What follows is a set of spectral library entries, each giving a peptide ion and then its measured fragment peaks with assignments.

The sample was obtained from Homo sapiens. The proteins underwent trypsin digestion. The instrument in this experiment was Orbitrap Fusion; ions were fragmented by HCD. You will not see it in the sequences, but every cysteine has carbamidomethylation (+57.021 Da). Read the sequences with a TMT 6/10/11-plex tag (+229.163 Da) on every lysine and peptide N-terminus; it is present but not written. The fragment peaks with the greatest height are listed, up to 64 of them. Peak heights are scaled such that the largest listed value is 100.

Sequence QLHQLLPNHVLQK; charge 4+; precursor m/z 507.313
120.080	46	?
136.076	9	?
166.086	9	?
175.119	8	?
184.107	10	internal PN-CO
209.139	8	?
212.103	22	internal PN
230.169	43	whole tag
242.149	6	internal QL
248.180	10	?
252.099	7	?
263.686	6	?
290.691	31	?
299.679	28	?
300.180	28	?
304.688	17	b3^2+
313.201	22	?
321.166	7	?
339.691	6	?
349.160	14	internal PNH
354.720	11	?
358.228	37	b1
359.707	6	?
368.718	100	b4^2+
376.275	54	y1
390.142	7	?
394.236	7	?
400.794	6	?
402.751	7	?
410.240	8	?
411.266	10	?
416.747	6	b5-NH3^2+
422.581	6	?
425.260	62	b5^2+
427.274	7	y5^2+
428.259	6	?
432.740	8	?
433.241	29	?
443.318	9	a2
457.336	7	?
467.803	7	?
471.312	44	b2
473.296	6	?
481.802	36	b6^2+
487.308	21	y2-NH3
504.333	48	y2
532.821	8	y7^2+
533.325	8	y7^2+ isotope
578.838	10	b8-NH3^2+
580.377	10	a3
587.346	13	b8^2+
587.854	8	?
600.392	12	y3-NH3
608.370	36	b3
617.417	95	y3
646.363	6	?
682.368	5	?
683.380	9	?
704.408	7	?
716.485	21	y4
736.429	11	b4
849.511	16	b5
856.427	6	?
962.600	18	b6
Assignment confidence: 99%

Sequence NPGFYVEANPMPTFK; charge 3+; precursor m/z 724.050
120.080	24	immonium F
136.075	42	immonium Y
143.117	3	?
153.102	15	?
155.080	6	internal PG
171.112	8	internal PT-CO
181.096	5	internal PT-H2O
183.076	4	?
199.107	8	internal PT
201.106	13	?
226.270	20	?
229.119	8	internal VE
230.169	39	whole tag
235.143	4	internal YV-CO
248.181	10	?
263.138	4	internal YV
297.119	4	?
309.090	4	?
316.217	5	a1
323.180	8	?
329.237	5	?
344.211	26	b1
361.225	13	y4^2+
376.274	36	y1
390.713	3	?
392.180	4	internal YVE
404.713	12	?
428.305	8	?
433.296	16	?
454.248	14	?
498.282	16	b3
518.762	3	?
519.265	3	?
523.344	31	y2
532.364	8	?
533.360	3	?
541.391	15	?
617.360	6	a4
624.390	23	y3
634.367	5	?
644.347	3	?
645.354	63	b4
669.420	3	?
703.425	3	y4-H2O
720.439	4	?
721.442	100	y4
780.426	7	a5
807.420	3	?
808.416	71	b5
852.483	7	y5
879.489	4	a6
907.484	24	b6
940.441	3	?
949.538	15	y6
1036.531	19	b7
1063.572	3	y7
1097.491	4	?
1107.568	11	b8
1154.493	6	?
1176.582	4	?
1193.604	3	a9
1221.616	18	b9
1225.521	5	?
1372.628	3	?
Assignment confidence: 99%

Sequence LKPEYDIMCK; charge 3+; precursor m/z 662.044
120.080	19	?
133.042	4	immonium C(cam)
136.075	16	immonium Y
158.092	6	?
159.093	5	?
171.091	4	?
173.149	6	?
175.118	23	?
175.156	7	?
186.152	5	?
188.159	7	?
225.099	4	?
226.278	15	?
229.167	5	?
230.169	100	whole tag
248.180	27	?
255.144	4	?
271.104	5	?
272.171	4	?
301.243	6	?
315.258	7	a1
329.237	10	?
336.762	4	?
343.254	13	b1
350.761	4	b2^2+
359.207	4	?
376.275	43	y1
400.273	3	?
433.298	5	?
440.261	10	?
463.807	8	b4^2+
489.359	8	?
491.296	6	?
497.345	5	?
505.320	3	?
531.334	6	?
536.300	11	y2
537.804	4	?
538.299	5	?
546.390	4	?
551.791	5	?
552.301	4	?
602.851	24	b6^2+
604.364	6	?
630.361	4	?
642.358	4	?
656.377	3	?
667.344	8	y3
682.393	4	?
687.404	4	?
700.511	3	b2
702.390	4	?
705.411	9	?
749.398	3	?
780.429	4	y4
840.458	4	?
868.473	7	?
913.499	6	?
914.498	10	?
967.540	5	?
1165.628	5	?
1167.623	4	?
1204.695	4	b6
1284.615	5	y8
Assignment confidence: 99%